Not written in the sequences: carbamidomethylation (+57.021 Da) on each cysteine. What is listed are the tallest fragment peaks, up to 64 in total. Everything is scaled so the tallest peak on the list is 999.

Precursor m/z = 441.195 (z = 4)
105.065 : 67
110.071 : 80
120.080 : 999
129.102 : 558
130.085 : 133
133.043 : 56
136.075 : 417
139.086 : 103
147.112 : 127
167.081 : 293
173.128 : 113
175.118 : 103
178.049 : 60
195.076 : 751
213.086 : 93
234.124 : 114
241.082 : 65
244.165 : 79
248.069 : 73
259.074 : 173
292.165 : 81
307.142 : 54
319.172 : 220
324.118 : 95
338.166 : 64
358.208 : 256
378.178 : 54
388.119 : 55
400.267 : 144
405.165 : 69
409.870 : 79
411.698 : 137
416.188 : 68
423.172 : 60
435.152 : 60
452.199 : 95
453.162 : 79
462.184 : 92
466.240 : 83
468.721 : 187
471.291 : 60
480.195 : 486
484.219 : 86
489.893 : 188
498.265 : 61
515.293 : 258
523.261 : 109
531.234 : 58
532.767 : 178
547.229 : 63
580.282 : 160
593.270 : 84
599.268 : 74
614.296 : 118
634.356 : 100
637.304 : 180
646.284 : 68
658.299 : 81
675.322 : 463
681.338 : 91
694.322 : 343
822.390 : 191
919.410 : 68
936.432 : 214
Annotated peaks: y1 at 147.112; y2 at 244.165; y3 at 400.267; y4 at 515.293; y5 at 675.322; y5 2+ at 338.166; y6 at 822.390; y6 2+ at 411.698; y7 at 936.432; y7 2+ at 468.721; y8 2+ at 532.767; y9 2+ at 614.296; y9 3+ at 409.870; y1-H2O at 129.102; y1-NH3 at 130.085; y4-NH3 at 498.265; y5-NH3 at 658.299; y7-NH3 at 919.410; b2-CH4SO at 213.086; b2-H2O at 259.074; b3-H2O at 388.119; int(YK) at 292.165; Imm-F at 120.080; Imm-C(cam) at 133.043; Imm-Y at 136.075
Assignment: EM[Oxidation]EEYKNFCDRPK
Probability correct: 99%
Competing matches: -
PTMs: oxidation on M2; Molecular formula: C74H112N20O26S2; Monoisotopic mass: 1760.7498 Da; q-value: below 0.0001; Residues the ladder does not order: E1-E4

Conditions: Organism: Lathyrus oleraceus. Experimental condition: material: chloroplast membrane fraction; extract: sucrose gradient membrane fraction, in-gel tryptic digest. Protease used: trypsin. Instrument used: Orbitrap Eclipse.